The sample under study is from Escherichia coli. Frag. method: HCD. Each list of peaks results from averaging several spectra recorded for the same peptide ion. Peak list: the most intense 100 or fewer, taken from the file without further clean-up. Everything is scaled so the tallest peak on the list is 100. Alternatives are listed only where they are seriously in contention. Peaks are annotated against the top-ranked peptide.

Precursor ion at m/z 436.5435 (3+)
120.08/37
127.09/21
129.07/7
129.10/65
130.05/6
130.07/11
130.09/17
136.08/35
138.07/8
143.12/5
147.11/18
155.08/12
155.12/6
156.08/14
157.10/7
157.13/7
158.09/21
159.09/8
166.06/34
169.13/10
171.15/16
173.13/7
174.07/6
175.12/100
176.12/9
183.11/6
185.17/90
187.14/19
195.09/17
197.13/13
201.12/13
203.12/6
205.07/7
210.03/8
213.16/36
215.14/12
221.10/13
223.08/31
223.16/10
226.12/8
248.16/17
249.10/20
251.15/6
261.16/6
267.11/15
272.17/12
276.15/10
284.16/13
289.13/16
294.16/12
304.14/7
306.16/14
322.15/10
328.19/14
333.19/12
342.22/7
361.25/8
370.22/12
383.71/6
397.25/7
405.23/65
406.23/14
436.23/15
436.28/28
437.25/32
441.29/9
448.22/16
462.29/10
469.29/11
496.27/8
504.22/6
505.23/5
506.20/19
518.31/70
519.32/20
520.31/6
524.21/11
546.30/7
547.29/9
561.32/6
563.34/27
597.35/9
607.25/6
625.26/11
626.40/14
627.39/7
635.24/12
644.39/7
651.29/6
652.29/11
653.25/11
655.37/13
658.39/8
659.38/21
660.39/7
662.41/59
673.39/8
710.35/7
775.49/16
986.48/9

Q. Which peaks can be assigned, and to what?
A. y1 at 175.12, y4 at 518.31, y3 at 405.23, b1 at 166.06, b2 at 223.08, y1-NH3 at 158.09, y4 isotope at 519.32, b5-H2O at 506.20, a2 at 195.09, y2-NH3 at 289.13, y5^2+ at 328.19, y2 at 306.16, y3 isotope at 406.23, y5 at 655.37, b6-H2O at 635.24, a3 at 294.16, b5 at 524.21, a6 at 625.26, b6 at 653.25, b3 at 322.15, y1 isotope at 176.12, y8 at 986.48, a1 at 138.07, b2-H2O at 205.07, b3-H2O at 304.14, y6-H2O^2+ at 383.71, y3^2+ at 203.12, y4 2nd isotope at 520.31, y4-NH3^2+ at 251.15

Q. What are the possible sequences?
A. [Formyl]-HGVSDEHIVMR
ID confidence: probable
Alternative assignments: HGVS[Formyl]DEHIVMR (outside chance)
Same sequence; the site is what is uncertain.

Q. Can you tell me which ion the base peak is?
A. You are looking at y1 at m/z 175.12, which corresponds to the last residue (R), charge 1+.

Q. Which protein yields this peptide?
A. Sulfite reductase [NADPH] hemoprotein beta-component (cysI, P17846), residues 465 to 475.